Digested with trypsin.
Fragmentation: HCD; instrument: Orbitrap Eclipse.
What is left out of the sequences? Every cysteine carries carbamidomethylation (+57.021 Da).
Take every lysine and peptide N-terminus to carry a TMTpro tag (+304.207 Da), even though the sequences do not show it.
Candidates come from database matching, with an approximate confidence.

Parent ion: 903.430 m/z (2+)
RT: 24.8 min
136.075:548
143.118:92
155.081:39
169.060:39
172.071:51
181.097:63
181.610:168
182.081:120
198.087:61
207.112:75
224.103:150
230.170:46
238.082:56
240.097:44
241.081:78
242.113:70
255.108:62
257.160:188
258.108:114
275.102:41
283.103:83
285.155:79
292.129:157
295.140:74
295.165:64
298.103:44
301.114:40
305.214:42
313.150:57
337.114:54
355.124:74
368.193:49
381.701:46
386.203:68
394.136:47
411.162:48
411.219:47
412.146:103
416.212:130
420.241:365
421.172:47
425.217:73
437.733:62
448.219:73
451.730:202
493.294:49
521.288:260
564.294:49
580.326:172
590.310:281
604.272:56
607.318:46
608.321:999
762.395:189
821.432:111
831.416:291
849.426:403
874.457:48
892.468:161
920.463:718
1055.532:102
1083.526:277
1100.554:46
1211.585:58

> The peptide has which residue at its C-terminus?
Tyrosine, i.e. Y.

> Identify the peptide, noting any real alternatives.
DTSPGSAYQEGGGLY 0.99

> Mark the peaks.
136.075 [immonium Y], 155.081 [PG internal], 172.071 [GGG internal], 182.081 [y1], 224.103 [SPG-H2O internal], 240.097 [QE-H2O internal], 242.113 [SPG internal], 258.108 [QE internal], 285.155 [GGGL internal], 292.129 [YQ internal], 295.165 [y2], 301.114 [EGGG internal], 305.214 [intact tag], 313.150 [PGSA internal], 420.241 [b1], 421.172 [YQE internal], 493.294 [a2], 521.288 [b2], 580.326 [a3], 590.310 [b3-H2O], 604.272 [PGSAYQ internal], 608.321 [b3], 762.395 [b5], 821.432 [a6], 831.416 [b6-H2O], 849.426 [b6], 892.468 [a7], 920.463 [b7], 1055.532 [a8], 1083.526 [b8], 1211.585 [b9]

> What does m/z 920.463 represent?
For m/z 920.463, the assignment is b7: the first 7 residues (DTSPGSA), charge 1+.

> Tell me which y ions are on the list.
y1 and y2.

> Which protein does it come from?
26S proteasome non-ATPase regulatory subunit 1 (PSMD1, Q99460), residues 430 to 444.

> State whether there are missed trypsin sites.
There are none.